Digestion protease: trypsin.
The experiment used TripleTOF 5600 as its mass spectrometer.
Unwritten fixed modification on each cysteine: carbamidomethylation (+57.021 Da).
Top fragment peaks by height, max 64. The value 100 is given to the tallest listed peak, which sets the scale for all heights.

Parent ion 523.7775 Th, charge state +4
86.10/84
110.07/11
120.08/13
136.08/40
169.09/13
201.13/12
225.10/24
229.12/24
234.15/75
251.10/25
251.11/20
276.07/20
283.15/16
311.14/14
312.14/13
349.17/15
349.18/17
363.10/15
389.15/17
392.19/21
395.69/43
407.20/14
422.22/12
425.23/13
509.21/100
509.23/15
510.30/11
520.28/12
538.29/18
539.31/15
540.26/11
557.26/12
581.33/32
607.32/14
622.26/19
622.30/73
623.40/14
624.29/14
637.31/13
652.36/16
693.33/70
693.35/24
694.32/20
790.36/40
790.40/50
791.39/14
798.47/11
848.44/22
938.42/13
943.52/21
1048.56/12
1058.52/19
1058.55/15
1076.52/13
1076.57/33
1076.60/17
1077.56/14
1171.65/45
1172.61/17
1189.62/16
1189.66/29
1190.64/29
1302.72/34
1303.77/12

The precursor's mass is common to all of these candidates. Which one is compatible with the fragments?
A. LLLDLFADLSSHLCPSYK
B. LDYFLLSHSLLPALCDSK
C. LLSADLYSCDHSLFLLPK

B (LDYFLLSHSLLPALCDSK). b and y ions matched: 1 for A, 11 for B and 0 for C.

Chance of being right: 99%
Peaks accounted for: 86.10: imm(L/I), 110.07: imm(H), 120.08: imm(F), 136.08: imm(Y), 229.12: b2, 234.15: y2, 276.07: internal CD, 311.14: internal YF, 349.17: y3, 389.15: internal LCD, 392.19: b3, 395.69: y7^2+, 509.21: y4, 622.30: y5, 693.33: y6, 1048.56: a9, 1058.52: b9-H2O, 1076.52: b9, 1171.65: b10-H2O, 1189.62: b10, 1302.72: b11